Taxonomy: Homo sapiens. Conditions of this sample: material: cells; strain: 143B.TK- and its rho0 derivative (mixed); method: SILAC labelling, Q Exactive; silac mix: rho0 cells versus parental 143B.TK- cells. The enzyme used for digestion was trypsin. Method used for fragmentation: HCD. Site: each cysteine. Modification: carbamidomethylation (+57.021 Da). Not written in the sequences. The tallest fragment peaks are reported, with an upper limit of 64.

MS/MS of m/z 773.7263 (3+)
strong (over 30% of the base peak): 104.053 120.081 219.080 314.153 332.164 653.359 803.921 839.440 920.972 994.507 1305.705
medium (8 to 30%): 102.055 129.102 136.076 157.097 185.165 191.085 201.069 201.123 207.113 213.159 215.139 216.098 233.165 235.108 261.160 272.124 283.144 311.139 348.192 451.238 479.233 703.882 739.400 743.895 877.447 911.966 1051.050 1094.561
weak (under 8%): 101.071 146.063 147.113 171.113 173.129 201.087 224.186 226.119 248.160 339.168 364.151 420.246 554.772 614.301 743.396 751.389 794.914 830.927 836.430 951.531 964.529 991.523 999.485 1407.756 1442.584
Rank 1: MSLFYAEATPMLKTLSDATTK (prob. 0.99)
Modified residues: none
Precursor error: +1.4 ppm
Bond coverage: 14 of 20
Protein's organism: Homo sapiens
Measured neutral mass: 2318.157 Da
Peak labels: 147.113 is y1+ | 248.160 is y2+ | 420.246 is y4+ | 836.430 is y8+ | 964.529 is y9+ | 1305.705 is y12+ | 653.359 is y12++ | 703.882 is y13++ | 739.400 is y14++ | 803.921 is y15++ | 839.440 is y16++ | 920.972 is y17++ | 994.507 is y18++ | 1051.050 is y19++ | 1094.561 is y20++ | 219.080 is b2+ | 332.164 is b3+ | 479.233 is b4+ | 129.102 is y1-H2O+ | 794.914 is y15-H2O++ | 830.927 is y16-NH3++ | 911.966 is y17-H2O++ | 201.069 is b2-H2O+ | 314.153 is b3-H2O+ | 191.085 is a2+ | 451.238 is a4+ | 173.129 is SL-CO internal | 201.087 is AE internal | 201.123 is SL internal | 207.113 is YA-CO internal | 215.139 is TL internal | 233.165 is LF-CO internal | 235.108 is YA internal | 261.160 is LF internal | 272.124 is AEA internal | 283.144 is FY-CO internal | 311.139 is FY internal | 348.192 is SLF internal | 364.151 is YAE internal | 102.055 is E immonium | 104.053 is M immonium | 120.081 is F immonium | 136.076 is Y immonium